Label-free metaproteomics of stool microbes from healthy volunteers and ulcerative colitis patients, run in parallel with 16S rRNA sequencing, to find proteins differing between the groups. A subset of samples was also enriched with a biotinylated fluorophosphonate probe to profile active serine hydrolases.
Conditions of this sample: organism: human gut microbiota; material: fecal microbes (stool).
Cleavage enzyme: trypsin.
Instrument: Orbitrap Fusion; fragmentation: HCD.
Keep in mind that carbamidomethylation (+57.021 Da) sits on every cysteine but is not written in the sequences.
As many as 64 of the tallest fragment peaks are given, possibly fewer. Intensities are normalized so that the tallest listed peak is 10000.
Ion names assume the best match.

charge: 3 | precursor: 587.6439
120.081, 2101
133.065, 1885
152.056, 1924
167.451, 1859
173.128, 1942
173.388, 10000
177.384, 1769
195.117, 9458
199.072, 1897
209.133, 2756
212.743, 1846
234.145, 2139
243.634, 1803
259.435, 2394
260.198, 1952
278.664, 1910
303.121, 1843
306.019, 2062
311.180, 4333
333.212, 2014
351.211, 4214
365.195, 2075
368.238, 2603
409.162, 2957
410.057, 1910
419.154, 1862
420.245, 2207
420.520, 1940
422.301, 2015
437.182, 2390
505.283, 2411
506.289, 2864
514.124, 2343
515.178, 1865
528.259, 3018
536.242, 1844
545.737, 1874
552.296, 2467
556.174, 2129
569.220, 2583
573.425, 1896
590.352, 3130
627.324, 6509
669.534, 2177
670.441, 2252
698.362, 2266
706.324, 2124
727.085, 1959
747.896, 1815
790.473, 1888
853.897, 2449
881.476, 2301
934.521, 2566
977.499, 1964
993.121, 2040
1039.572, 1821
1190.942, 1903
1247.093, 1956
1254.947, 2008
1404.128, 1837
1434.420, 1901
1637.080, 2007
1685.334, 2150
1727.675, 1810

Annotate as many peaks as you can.
mz,ion
627.324,b5
590.352,y6
528.259,b4
934.521,y10
698.362,b6
420.245,y4
234.145,y2
365.195,b3
333.212,y3
790.473,y8

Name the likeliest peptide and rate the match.
HNLYVAESGSLAVSVSK
Certainty: confident, 99%